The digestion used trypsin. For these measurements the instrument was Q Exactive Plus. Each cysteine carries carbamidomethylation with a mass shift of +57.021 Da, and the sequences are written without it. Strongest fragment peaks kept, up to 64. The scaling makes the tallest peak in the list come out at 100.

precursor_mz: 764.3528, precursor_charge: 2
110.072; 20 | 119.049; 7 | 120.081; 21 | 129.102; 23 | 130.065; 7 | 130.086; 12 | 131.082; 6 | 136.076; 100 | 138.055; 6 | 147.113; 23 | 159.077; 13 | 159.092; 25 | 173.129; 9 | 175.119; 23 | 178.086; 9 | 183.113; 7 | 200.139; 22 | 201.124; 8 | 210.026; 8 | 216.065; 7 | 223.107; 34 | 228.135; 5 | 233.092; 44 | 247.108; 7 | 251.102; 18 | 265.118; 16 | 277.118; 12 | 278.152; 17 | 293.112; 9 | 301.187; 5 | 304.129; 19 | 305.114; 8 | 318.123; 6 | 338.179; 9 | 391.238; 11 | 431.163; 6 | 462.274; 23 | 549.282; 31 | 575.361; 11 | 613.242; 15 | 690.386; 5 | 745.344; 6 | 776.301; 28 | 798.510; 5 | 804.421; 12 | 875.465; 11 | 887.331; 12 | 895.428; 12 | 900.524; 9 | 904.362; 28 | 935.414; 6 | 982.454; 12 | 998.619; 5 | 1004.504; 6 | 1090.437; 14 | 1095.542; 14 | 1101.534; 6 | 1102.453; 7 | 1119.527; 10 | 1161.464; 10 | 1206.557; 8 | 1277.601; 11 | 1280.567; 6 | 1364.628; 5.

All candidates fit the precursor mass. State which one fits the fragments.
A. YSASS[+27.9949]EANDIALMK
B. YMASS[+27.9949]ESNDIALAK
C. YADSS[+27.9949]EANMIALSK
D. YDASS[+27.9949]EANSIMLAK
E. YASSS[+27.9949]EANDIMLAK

Answer: A

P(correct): 0.85
Labelled peaks: y1-H2O+ 129.10, y1-NH3+ 130.09, int SA-CO 131.08, immonium Y 136.08, y1+ 147.11, int SA 159.08, a2+ 223.11, b2-H2O+ 233.09, b2+ 251.10, y2+ 278.15, b3-H2O+ 304.13, y3+ 391.24, y4+ 462.27, y5+ 575.36, y6+ 690.39, y7+ 804.42, y8+ 875.47, y9+ 1004.50, y10-H2O+ 1101.53, y10+ 1119.53, y11+ 1206.56, y12+ 1277.60, y13+ 1364.63